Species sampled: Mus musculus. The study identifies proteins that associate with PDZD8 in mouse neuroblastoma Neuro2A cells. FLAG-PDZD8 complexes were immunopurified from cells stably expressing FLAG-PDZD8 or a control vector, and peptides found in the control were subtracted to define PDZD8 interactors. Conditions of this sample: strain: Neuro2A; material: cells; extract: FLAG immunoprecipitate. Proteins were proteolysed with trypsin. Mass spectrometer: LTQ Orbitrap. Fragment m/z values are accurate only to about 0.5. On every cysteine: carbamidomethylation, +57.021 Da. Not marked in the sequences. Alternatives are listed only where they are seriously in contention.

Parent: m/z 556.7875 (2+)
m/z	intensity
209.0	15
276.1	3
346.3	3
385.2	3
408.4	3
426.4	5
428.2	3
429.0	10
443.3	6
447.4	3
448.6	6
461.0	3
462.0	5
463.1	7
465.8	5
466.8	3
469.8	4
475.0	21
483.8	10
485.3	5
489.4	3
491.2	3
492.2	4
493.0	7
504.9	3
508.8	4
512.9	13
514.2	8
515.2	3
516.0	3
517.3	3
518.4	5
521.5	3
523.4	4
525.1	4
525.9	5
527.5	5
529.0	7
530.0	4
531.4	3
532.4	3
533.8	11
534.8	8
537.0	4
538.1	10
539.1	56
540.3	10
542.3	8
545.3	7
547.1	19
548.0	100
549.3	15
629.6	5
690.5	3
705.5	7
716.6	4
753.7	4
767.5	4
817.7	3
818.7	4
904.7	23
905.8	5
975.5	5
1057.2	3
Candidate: HASTSPADKAK
Probability: 99%
PTMs: none
Molecular formula: C46H77N15O17
Calculated monoisotopic mass: 1111.5622 Da
Precursor mass error: -1.6 ppm
Share of listed intensity explained: 33%
Cleavages seen: 4 of 10
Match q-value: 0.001
Organism: Mus musculus
Residues the ladder does not order: S3-D8, K9-A10
Fragment matches: 209.0 b2 | 346.3 y3 | 443.3 y4-H2O | 483.8 b10(2+) | 514.2 y5-H2O | 548.0 parent-H2O(2+) | 767.5 b8 | 904.7 y9 | 905.8 y9+i | 975.5 y10